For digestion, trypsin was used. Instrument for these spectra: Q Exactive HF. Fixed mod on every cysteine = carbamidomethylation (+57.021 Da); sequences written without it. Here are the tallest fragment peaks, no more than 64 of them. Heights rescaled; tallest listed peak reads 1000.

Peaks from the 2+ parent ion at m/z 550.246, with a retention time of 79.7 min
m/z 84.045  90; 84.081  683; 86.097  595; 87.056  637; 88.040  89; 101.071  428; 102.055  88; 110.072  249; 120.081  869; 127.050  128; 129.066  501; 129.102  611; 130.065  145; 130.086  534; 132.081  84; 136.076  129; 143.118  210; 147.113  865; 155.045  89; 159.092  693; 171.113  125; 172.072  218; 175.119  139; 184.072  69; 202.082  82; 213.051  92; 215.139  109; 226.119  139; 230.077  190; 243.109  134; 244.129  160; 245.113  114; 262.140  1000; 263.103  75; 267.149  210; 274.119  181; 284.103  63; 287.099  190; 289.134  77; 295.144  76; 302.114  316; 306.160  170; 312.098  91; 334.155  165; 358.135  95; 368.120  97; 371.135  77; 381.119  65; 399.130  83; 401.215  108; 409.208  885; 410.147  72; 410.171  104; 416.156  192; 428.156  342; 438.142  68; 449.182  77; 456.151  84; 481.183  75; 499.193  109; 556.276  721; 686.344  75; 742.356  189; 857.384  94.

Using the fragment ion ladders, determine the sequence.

Charge 2+ and m/z 550.246 put the neutral mass of the precursor at 1098.477 Da.

y series (read from the C-terminus; start 19.018, water plus a proton):
y1 147.113: +128.095 = K
y2 262.140: +115.027 = D
y3 409.208: +147.068 = F
y4 556.276: +147.068 = F
y5 742.356: +186.080 = W
y6 857.384: +115.028 = D
Final y -> MH+: 242.10 = a gap that could be N + Q

b ions, from the N-terminus, starting at a proton (1.007):
b(n) 129.066: +128.059 = a gap that could be Q, or A + G
b(n) 243.109: +114.043 = N
b(n) 358.135: +115.026 = D

So far the sequence reads <128.059>NDWFFDK, with masses in place of the unread parts.

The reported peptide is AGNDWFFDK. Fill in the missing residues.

128.059 = AG (calculated 128.059)
The whole peptide comes to 1098.477 Da, against 1098.477 measured.

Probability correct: 99%
Ions assigned:
84.081 K-NH3 immonium
87.056 N immonium
88.040 D immonium
101.071 a2+
120.081 F immonium
129.066 b2+
129.102 y1-H2O+
130.086 y1-NH3+
147.113 y1+
159.092 W immonium
172.072 GN internal
202.082 ND-CO internal
230.077 ND internal
243.109 b3+
244.129 y2-H2O+
245.113 y2-NH3+
262.140 y2+
263.103 FD internal
267.149 FF-CO internal
274.119 DW-CO internal
287.099 GND internal
295.144 FF internal
302.114 DW internal
306.160 WF-CO internal
334.155 WF internal
358.135 b4+
409.208 y3+
410.171 FFD internal
416.156 NDW internal
449.182 DWF internal
556.276 y4+
742.356 y5+
857.384 y6+